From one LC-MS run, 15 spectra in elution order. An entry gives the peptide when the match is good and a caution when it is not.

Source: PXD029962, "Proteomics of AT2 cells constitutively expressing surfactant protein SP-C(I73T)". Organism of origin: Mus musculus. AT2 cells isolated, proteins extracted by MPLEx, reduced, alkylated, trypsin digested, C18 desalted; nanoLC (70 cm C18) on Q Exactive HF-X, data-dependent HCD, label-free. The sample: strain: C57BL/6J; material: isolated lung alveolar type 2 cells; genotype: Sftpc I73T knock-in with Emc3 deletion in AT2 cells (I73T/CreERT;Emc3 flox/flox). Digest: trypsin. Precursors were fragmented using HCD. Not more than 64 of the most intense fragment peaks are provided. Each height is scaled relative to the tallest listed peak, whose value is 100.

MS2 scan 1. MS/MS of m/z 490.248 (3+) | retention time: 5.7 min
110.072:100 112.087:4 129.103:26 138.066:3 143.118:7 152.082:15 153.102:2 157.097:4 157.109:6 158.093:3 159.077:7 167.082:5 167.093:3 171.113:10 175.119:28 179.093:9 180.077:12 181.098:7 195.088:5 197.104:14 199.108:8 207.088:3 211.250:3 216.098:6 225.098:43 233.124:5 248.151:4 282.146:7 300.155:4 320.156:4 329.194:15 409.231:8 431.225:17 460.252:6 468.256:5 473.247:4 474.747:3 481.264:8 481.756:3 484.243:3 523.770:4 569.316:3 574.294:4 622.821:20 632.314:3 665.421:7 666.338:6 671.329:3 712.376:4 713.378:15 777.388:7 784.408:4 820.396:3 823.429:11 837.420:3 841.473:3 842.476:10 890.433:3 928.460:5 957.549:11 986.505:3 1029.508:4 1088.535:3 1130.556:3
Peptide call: HSPTTGSSQTRPGR
Assignment confidence: 99%
Source protein: Ciliary rootlet coiled-coil protein 2 (Crocc2, F6XLV1)
Identified fragments:
- y1, 175.12
- y3, 329.19
- y9++, 473.25
- y10++, 523.77
- y11++, 574.29
- y12++, 622.82
- y13++, 666.34
- b2, 225.10
- y1-H2O, 157.11
- y1-NH3, 158.09
- y5-NH3, 569.32
- y7-NH3, 784.41
- y9-NH3, 928.46
- y10-NH3, 1029.51
- y11-NH3, 1130.56
- b2-H2O, 207.09
- a2, 197.10
- precursor-H2O+++, 484.24
- TG internal, 159.08
- PT-CO internal, 171.11
- PT-H2O internal, 181.10
- PT internal, 199.11
- SQ internal, 216.10
- PTT-H2O internal, 282.15
- PTT internal, 300.16
- immonium H, 110.07
- immonium R-NH3, 112.09

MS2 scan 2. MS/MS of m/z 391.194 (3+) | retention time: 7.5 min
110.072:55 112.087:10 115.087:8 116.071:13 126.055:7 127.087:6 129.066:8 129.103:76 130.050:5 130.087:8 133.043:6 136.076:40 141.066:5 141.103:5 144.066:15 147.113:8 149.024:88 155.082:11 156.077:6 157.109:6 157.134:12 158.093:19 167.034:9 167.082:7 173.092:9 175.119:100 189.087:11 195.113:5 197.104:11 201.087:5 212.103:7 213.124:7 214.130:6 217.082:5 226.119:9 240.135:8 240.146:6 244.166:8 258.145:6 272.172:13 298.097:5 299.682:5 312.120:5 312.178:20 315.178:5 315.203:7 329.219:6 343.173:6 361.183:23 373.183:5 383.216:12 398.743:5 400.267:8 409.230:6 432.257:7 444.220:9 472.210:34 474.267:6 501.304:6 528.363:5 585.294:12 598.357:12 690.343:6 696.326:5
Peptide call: KEAEQLC[Carbamidomethyl]HR with an M+1 precursor
Assignment confidence: 90%
Identified fragments:
- y1, 175.12
- y2, 312.18
- y3, 472.21
- y4, 585.29
- b2, 258.15
- y1-H2O, 157.11
- y1-NH3, 158.09
- y5-NH3, 696.33
- b2-H2O, 240.14
- immonium H, 110.07
- immonium R-NH3, 112.09
- immonium C(cam), 133.04

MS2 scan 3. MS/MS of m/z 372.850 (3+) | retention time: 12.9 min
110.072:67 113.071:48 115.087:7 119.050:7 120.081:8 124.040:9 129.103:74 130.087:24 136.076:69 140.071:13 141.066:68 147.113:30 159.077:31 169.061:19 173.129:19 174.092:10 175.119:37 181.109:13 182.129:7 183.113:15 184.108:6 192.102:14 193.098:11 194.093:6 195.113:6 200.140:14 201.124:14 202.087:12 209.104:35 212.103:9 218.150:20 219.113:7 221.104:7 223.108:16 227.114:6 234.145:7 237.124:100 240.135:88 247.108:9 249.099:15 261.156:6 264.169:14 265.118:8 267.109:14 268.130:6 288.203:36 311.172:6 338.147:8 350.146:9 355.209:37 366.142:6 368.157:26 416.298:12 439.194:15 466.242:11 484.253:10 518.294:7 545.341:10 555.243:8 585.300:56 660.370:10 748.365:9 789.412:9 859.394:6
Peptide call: D[Dehydrated]AVTYTEHAK
Assignment confidence: 85%
Identified fragments:
- y1, 147.11
- y2, 218.15
- y3, 355.21
- y4, 484.25
- y5, 585.30
- y6, 748.37
- b2, 169.06
- b3, 268.13
- y1-H2O, 129.10
- y1-NH3, 130.09
- y2-H2O, 200.14
- y2-NH3, 201.12
- y4-H2O, 466.24
- a2, 141.07
- a3, 240.14
- HA-CO internal, 181.11
- HA internal, 209.10
- TY-CO internal, 237.12
- TY-H2O internal, 247.11
- EH-H2O internal, 249.10
- TY internal, 265.12
- EH internal, 267.11
- EHA internal, 338.15
- TEH-H2O internal, 350.15
- TEH internal, 368.16
- TEHA internal, 439.19
- immonium H, 110.07
- immonium Y, 136.08

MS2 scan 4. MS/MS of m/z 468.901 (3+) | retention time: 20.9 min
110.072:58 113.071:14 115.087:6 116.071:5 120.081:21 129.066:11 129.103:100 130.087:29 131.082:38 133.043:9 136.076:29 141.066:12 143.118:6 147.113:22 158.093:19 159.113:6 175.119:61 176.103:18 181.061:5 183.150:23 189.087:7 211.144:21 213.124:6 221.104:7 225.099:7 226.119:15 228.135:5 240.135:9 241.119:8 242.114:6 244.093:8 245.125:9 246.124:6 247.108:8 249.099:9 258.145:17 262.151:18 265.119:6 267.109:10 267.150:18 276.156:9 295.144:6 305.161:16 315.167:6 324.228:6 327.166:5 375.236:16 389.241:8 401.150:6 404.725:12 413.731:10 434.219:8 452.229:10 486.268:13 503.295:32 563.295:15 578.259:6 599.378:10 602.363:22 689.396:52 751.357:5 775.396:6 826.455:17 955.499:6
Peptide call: [Carbamidomethyl]-TQYEHSVQISR
Assignment confidence: 75%
Identified fragments:
- y1, 175.12
- y2, 262.15
- y3, 375.24
- y4, 503.30
- y5, 602.36
- y6, 689.40
- y7, 826.46
- y7++, 413.73
- y8, 955.50
- y1-NH3, 158.09
- y2-NH3, 245.13
- y4-NH3, 486.27
- y7-H2O++, 404.73
- a1, 131.08
- HS internal, 225.10
- VQ internal, 228.14
- EH-H2O internal, 249.10
- EH internal, 267.11
- SVQ internal, 315.17
- HSVQ internal, 452.23
- immonium H, 110.07
- immonium Y, 136.08

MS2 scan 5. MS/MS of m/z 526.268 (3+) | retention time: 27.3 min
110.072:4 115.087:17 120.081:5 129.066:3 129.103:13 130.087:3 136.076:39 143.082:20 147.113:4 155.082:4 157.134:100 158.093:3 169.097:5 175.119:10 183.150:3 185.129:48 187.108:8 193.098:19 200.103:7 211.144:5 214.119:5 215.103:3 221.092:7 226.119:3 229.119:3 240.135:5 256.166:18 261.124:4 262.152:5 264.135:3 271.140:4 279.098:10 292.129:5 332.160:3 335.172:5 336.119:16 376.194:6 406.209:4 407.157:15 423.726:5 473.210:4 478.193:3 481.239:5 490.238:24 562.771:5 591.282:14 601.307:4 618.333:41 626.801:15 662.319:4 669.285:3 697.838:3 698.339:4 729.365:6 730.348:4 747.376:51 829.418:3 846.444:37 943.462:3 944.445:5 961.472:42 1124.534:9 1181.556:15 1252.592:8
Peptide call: S[Dehydrated]LAAAGYDVEKNNSR
Assignment confidence: 90%
Source protein: Histone H1.1 (H1-1, P43275)
Identified fragments:
- y1, 175.12
- y2, 262.15
- y3, 376.19
- y4, 490.24
- y5, 618.33
- y6, 747.38
- y7, 846.44
- y7++, 423.73
- y8, 961.47
- y8++, 481.24
- y9, 1124.53
- y9++, 562.77
- y10, 1181.56
- y10++, 591.28
- y11, 1252.59
- y11++, 626.80
- y12++, 662.32
- y13++, 697.84
- y1-NH3, 158.09
- y4-NH3, 473.21
- y6-H2O, 729.37
- y6-NH3, 730.35
- y7-NH3, 829.42
- y8-H2O, 943.46
- y8-NH3, 944.45
- AA-CO internal, 115.09
- AG internal, 129.07
- AA internal, 143.08
- LA-CO internal, 157.13
- LA internal, 185.13
- DV-CO internal, 187.11
- GY-CO internal, 193.10
- AAG internal, 200.10
- AAA internal, 214.12
- DV internal, 215.10
- GY internal, 221.09
- VE internal, 229.12
- LAA internal, 256.17
- AAAG internal, 271.14
- YD internal, 279.10
- AGY internal, 292.13
- GYD internal, 336.12
- AGYD internal, 407.16
- immonium Y, 136.08
- y13++ M+1, 698.34

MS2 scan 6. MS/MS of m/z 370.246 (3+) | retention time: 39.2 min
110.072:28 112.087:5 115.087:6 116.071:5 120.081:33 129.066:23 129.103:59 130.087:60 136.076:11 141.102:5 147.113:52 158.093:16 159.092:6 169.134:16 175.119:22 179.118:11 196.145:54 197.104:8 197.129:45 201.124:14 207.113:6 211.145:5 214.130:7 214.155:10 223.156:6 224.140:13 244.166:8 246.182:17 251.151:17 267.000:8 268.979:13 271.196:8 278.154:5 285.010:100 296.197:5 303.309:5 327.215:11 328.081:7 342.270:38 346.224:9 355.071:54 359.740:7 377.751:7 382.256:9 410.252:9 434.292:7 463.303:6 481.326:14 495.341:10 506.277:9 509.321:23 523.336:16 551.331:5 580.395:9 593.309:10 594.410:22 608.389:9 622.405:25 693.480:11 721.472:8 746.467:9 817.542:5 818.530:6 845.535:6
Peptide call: QIIGRPVVVK
Assignment confidence: 90%
Identified fragments:
- y1, 147.11
- y2, 246.18
- y7++, 377.75
- y8++, 434.29
- y1-H2O, 129.10
- y1-NH3, 130.09
- b2-H2O, 224.14
- b5-NH3, 551.33
- b7-H2O, 746.47
- b8-H2O, 845.54
- a2, 214.16
- immonium R-NH3, 112.09

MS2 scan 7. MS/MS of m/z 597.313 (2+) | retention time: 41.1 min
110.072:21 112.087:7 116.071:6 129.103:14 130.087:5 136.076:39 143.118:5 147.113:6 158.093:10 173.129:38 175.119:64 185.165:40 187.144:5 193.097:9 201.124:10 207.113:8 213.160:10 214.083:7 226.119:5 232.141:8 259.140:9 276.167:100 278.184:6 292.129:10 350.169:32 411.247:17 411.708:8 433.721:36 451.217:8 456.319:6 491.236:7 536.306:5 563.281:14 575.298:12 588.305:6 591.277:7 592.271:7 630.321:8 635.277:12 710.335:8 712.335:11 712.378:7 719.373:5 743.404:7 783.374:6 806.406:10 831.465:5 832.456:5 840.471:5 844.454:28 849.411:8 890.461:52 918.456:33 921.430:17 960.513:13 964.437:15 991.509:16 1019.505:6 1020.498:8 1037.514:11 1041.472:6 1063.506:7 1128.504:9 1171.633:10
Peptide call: LVDTLPQETR plus a sodium ion in place of a proton (+21.982 Da), site not determined
Assignment confidence: 90%
Source protein: Uteroglobin (Scgb1a1, Q06318)
Identified fragments:
- y1, 175.12
- y2, 276.17
- y5, 630.32
- y6, 743.40
- y7, 844.45
- y8++, 491.24
- b2, 213.16
- b3, 350.17
- b4, 451.22
- b8, 918.46
- b9, 1019.51
- y1-NH3, 158.09
- y2-NH3, 259.14
- y8-NH3, 964.44
- y9-NH3, 1063.51
- a2, 185.17
- a8, 890.46
- a9, 991.51
- precursor-H2O++, 588.31
- PQ internal, 226.12
- immonium R-NH3, 112.09

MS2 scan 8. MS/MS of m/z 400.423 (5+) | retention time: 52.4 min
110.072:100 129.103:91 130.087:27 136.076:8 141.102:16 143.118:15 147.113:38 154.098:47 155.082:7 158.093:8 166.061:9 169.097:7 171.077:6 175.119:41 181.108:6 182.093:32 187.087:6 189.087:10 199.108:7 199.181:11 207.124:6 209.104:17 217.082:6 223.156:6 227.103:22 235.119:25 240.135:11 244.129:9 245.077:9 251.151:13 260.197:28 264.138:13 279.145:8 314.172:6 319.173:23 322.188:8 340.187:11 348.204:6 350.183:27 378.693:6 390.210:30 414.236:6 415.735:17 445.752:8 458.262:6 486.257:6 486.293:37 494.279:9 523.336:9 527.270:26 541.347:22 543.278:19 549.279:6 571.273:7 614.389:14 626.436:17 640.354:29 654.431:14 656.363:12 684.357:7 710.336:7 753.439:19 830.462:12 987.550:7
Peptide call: QAPAPT[Dehydrated]AHAALPHLLHASGR
Assignment confidence: 35%
Identified fragments:
- y1, 175.12
- y3, 319.17
- y4, 390.21
- y5, 527.27
- y5++, 264.14
- y6, 640.35
- y7, 753.44
- y8++, 445.75
- y9, 987.55
- y9++, 494.28
- b8++, 378.69
- y1-NH3, 158.09
- b2-H2O, 182.09
- b3-H2O, 279.15
- b4-H2O, 350.18
- APA internal, 240.14
- LHA internal, 322.19
- LPH internal, 348.20
- immonium H, 110.07

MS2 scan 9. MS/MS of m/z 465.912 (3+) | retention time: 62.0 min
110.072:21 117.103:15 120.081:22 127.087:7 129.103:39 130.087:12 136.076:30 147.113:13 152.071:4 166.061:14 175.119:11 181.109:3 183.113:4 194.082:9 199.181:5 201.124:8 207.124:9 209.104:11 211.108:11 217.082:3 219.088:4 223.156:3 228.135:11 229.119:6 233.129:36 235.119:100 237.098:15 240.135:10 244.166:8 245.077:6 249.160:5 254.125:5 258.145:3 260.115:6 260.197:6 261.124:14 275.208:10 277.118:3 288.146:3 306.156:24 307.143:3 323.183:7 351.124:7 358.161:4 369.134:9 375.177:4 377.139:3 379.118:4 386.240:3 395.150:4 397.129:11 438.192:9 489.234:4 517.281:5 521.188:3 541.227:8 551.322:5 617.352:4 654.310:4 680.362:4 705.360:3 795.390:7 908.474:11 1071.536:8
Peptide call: VQPYLDEFQ[Deamidated]KK
Assignment confidence: 98%
Identified fragments:
- y1, 147.11
- y2, 275.21
- y4, 551.32
- y5, 680.36
- y6, 795.39
- y7, 908.47
- y8, 1071.54
- b2, 228.14
- y1-H2O, 129.10
- y1-NH3, 130.09
- y3-H2O, 386.24
- b2-NH3, 211.11
- LDE internal, 358.16
- PYLD internal, 489.23
- DEFQ[Deamidated] internal, 521.19
- immonium F, 120.08
- immonium Y, 136.08

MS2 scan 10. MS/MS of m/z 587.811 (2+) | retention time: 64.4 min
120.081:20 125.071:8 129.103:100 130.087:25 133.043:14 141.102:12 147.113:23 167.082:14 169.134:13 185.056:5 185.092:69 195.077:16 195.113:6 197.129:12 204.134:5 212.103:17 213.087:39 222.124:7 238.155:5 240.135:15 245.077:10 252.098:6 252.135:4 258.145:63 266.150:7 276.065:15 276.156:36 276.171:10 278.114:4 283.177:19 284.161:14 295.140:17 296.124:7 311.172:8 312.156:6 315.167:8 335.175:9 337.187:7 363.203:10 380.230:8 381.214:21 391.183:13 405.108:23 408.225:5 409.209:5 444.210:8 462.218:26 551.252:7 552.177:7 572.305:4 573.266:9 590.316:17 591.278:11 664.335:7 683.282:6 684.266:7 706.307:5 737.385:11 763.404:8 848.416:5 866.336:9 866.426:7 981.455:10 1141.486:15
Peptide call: NPTVVLTDMGK
Assignment confidence: 99%
Source protein: Carbonyl reductase [NADPH] 2 (Cbr2, P08074)
Identified fragments:
- y1, 147.11
- y2, 204.13
- y3, 335.18
- y5, 551.25
- y6, 664.34
- y7, 763.40
- b2, 212.10
- y1-H2O, 129.10
- y1-NH3, 130.09
- b2-NH3, 195.08
- b3-H2O, 295.14
- b3-NH3, 296.12

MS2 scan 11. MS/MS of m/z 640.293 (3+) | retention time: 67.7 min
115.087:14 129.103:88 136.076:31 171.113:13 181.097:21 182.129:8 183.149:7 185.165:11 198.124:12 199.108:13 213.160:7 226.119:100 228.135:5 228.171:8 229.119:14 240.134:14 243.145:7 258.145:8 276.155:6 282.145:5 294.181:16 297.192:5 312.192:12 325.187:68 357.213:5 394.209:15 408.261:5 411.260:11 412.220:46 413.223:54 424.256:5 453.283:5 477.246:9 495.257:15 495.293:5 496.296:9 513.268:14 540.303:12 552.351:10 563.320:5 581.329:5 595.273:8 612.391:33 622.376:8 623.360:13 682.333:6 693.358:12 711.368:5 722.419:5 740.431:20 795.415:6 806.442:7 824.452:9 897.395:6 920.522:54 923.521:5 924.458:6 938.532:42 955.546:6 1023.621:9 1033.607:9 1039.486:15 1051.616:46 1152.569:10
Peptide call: C[Carbamidomethyl]TIAGVAYGQSSQFGDEK with an M+1 precursor
Assignment confidence: 45%
Other contenders: C[Carbamidomethyl]TIAGVAYGQ[Deamidated]SSQFGDEK, 5%
Identified fragments under the best match:
- y2, 276.16
- y5, 595.27
- y8, 897.40
- y1-H2O, 129.10
- y2-H2O, 258.15
- immonium Y, 136.08

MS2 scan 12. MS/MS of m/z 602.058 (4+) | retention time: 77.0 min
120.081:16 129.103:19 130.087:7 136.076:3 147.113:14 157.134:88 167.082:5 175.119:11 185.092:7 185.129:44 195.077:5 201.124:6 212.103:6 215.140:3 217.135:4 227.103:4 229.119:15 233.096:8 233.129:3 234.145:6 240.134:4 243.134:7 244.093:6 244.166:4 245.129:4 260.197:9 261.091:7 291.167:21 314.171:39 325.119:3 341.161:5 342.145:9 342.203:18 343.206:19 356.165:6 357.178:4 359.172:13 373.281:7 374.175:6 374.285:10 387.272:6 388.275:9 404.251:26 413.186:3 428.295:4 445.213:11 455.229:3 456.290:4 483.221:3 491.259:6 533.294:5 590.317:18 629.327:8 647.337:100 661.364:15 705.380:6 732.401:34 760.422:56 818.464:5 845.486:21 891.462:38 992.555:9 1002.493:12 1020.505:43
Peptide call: ALEKVEEVEEDSEVLATEKEK with an M+1 precursor
Assignment confidence: 85%
Source protein: A-kinase anchor protein 12 (Akap12, Q9WTQ5)
Identified fragments:
- y1, 147.11
- y3, 404.25
- y4, 533.29
- y6, 705.38
- y7, 818.46
- b2, 185.13
- b3, 314.17
- y1-H2O, 129.10
- y1-NH3, 130.09
- a2, 157.13
- EVL internal, 342.20

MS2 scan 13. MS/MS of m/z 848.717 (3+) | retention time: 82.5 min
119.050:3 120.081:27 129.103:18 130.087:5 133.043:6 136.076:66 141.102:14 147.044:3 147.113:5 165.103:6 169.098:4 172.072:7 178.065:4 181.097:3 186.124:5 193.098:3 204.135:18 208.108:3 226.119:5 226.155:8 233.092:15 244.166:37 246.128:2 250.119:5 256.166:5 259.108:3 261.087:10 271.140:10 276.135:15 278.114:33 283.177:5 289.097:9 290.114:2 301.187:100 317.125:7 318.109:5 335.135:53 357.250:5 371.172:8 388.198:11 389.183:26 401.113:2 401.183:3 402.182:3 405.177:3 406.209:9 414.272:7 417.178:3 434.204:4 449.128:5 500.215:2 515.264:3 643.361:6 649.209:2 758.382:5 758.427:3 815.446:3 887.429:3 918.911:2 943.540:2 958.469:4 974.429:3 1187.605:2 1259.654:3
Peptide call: unassigned

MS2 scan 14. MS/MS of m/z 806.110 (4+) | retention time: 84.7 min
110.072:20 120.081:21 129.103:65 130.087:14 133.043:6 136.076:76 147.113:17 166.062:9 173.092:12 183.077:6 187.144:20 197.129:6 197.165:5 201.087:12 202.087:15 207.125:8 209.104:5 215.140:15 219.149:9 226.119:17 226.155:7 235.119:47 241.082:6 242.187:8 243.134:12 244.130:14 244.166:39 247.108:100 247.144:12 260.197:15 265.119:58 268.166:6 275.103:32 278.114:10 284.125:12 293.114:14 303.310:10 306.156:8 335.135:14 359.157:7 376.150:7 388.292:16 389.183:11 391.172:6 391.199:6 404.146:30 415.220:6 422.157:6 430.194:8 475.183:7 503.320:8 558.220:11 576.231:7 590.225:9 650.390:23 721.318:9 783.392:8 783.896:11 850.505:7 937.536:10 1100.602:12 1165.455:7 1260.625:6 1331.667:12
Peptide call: C[Carbamidomethyl]DVSSGLVC[Carbamidomethyl]YN[Deamidated]KDQGGTFQMC[Carbamidomethyl]YNYLIK
Assignment confidence: 30%
Other contenders: C[Carbamidomethyl]DVSSGLVC[Carbamidomethyl]YNKDQGGTFQMC[Carbamidomethyl]YNYLIK with an M+1 precursor, 10%; C[Carbamidomethyl]DVSSGLVC[Carbamidomethyl]YNKDQ[Deamidated]GGTFQMC[Carbamidomethyl]YNYLIK, 10%; C[Carbamidomethyl]DVSSGLVC[Carbamidomethyl]YNKDQGGTFQ[Deamidated]MC[Carbamidomethyl]YNYLIK, 5%
Identified fragments under the best match:
- y1, 147.11
- y2, 260.20
- y3++, 187.14
- y5, 650.39
- y1-H2O, 129.10
- y1-NH3, 130.09
- y2-H2O, 242.19
- a1, 133.04
- immonium F, 120.08
- immonium Y, 136.08

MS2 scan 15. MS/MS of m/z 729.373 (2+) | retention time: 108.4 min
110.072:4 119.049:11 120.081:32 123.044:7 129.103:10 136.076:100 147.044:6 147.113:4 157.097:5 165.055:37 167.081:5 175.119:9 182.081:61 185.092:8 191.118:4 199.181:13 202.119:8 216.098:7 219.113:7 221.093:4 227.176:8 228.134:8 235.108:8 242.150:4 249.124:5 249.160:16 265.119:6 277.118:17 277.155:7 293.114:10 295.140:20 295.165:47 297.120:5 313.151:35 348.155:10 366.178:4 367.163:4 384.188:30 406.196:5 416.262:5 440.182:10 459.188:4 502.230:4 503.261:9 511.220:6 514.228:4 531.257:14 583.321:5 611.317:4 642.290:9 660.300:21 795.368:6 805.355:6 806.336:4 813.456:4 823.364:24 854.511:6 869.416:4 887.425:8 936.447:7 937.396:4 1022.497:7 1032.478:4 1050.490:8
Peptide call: GGLPSQAFEYILY
Assignment confidence: 99%
Source protein: Pro-cathepsin H (Ctsh, P49935)
Identified fragments:
- y1, 182.08
- y2, 295.17
- b3, 228.13
- b7, 611.32
- b9, 887.43
- b10, 1050.49
- y2-H2O, 277.16
- b9-H2O, 869.42
- b10-H2O, 1032.48
- a7, 583.32
- a10, 1022.50
- PSQ-H2O internal, 295.14
- PSQ internal, 313.15
- AFE internal, 348.16
- PSQA internal, 384.19
- EYI internal, 406.20
- FEY internal, 440.18
- AFEY internal, 511.22
- PSQAF internal, 531.26
- PSQAFE internal, 660.30
- immonium F, 120.08
- immonium Y, 136.08